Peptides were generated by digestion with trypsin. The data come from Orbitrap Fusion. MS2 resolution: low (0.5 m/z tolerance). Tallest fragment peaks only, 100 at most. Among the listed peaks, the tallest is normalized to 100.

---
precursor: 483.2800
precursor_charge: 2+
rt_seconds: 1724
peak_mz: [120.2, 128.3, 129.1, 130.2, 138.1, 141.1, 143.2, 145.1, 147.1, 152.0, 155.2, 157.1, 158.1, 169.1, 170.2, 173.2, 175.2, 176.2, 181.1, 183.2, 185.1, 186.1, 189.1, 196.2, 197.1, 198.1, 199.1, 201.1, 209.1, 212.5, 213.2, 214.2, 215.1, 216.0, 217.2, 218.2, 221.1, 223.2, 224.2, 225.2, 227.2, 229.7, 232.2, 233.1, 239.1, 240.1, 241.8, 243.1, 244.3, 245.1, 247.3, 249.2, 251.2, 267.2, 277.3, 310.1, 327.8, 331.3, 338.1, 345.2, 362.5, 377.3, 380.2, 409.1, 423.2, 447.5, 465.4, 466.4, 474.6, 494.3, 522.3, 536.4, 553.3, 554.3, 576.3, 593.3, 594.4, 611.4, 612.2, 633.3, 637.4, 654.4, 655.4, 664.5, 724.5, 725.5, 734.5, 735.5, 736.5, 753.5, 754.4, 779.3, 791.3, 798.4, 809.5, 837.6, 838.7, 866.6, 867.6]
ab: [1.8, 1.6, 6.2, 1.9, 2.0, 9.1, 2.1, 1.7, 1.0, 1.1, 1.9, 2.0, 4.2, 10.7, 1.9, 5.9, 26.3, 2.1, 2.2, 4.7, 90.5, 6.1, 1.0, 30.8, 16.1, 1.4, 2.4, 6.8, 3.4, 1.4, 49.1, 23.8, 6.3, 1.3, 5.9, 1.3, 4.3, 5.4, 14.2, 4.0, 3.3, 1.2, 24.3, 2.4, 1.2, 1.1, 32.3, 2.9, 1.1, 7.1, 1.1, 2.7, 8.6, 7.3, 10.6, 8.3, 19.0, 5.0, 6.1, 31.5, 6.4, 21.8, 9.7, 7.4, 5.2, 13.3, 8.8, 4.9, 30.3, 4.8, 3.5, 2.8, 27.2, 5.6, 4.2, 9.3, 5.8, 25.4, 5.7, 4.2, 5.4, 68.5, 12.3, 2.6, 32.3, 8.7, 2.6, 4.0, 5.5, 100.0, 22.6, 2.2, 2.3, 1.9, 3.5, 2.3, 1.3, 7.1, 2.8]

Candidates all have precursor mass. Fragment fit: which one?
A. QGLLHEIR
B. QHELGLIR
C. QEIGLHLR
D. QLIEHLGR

D, which is QLIEHLGR.

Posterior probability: 99%
Marked peaks: 157.1 [y1-H2O], 158.1 [y1-NH3], 175.2 [y1], 224.2 [b2-H2O], 232.2 [y2], 241.8 [y4(2+)], 338.1 [b3-NH3], 345.2 [y3], 474.6 [p-H2O(2+)], 593.3 [y5-H2O or a5], 611.4 [y5], 612.2 [y5 13C], 724.5 [y6], 725.5 [y6 13C], 734.5 [b6], 837.6 [y7], 838.7 [y7 13C]